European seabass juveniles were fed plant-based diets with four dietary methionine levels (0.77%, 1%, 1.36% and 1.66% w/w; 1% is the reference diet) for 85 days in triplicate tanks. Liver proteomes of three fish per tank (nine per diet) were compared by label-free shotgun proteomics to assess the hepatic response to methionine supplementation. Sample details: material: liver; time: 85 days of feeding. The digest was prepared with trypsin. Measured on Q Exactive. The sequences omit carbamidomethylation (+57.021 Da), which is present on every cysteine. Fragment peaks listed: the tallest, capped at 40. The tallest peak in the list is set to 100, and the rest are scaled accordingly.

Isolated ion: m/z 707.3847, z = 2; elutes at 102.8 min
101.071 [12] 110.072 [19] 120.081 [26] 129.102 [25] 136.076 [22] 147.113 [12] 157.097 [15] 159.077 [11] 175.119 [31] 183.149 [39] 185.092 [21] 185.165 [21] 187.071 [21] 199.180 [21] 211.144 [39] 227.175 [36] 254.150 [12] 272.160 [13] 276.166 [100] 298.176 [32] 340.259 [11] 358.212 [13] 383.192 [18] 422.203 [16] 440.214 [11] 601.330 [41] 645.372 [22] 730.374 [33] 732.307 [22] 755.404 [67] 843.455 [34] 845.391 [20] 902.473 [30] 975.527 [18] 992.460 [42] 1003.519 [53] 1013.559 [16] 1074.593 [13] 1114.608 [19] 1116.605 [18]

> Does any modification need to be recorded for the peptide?
Yes, specifically deamidation on N11.

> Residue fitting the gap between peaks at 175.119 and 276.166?
Peak-to-peak difference 101.047; matches threonine (T), residue mass 101.048.

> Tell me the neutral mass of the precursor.
The neutral mass is 1412.755 Da, from (m/z − 1.00728) × 2.

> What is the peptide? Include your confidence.
EGITGLIEPIN(deam)TR (98%)

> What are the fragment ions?
* 159.077 = a2
* 175.119 = y1
* 187.071 = b2
* 272.160 = a3
* 276.166 = y2
* 383.192 = b4-H2O
* 440.214 = b5-H2O
* 601.330 = y5
* 730.374 = y6
* 843.455 = y7
* 1013.559 = y9
* 1114.608 = y10

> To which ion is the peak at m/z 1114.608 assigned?
m/z 1114.608, ion y10, the last 10 residues (TGLIEPINTR), charge 1+.